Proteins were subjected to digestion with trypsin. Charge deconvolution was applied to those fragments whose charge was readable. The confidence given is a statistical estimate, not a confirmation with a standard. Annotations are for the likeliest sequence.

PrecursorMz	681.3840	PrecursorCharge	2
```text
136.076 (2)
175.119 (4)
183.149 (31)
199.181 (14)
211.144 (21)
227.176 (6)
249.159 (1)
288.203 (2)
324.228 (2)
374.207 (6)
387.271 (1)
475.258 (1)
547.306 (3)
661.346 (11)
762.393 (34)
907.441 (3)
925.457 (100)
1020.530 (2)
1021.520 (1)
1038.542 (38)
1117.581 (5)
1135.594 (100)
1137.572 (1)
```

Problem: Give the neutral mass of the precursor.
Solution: 1360.753 Da, found by subtracting 1.00728 from the m/z and multiplying the difference by 2.

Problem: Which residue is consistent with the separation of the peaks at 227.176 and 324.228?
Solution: For a gap of 97.052, the match is proline (P), with residue mass 97.053.

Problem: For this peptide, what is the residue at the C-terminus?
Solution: R (arginine).

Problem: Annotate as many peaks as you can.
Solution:
ion	m/z
y(1) +R	175.119
y(2) +L	288.203
y(3) +V	387.271
y(4) +C(+57.02)	547.306
y(5) +N	661.346
y(6) +T	762.393
y(7) +Y	925.457
y(8) +L	1038.542
y(9) +P	1135.594
b(2) +LL	227.176
b(3) +P	324.228
y(7)-H2O	907.441
y(8)-H2O	1020.530
y(8)-NH3	1021.520
y(9)-H2O	1117.581
a(2)	199.181
int. LP-CO	183.149
int. LP	211.144
int. PLY	374.207
int. PLYT	475.258
imm Y	136.076

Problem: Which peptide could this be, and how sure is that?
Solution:
#1 LLPLYTNC(+57.02)VLR | confident, 99%

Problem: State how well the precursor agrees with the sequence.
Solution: The error is -0.2 ppm, given a calculated m/z of 681.3841.

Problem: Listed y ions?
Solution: y1, y2, y3, y4, y5, y6, y7, y8 and y9.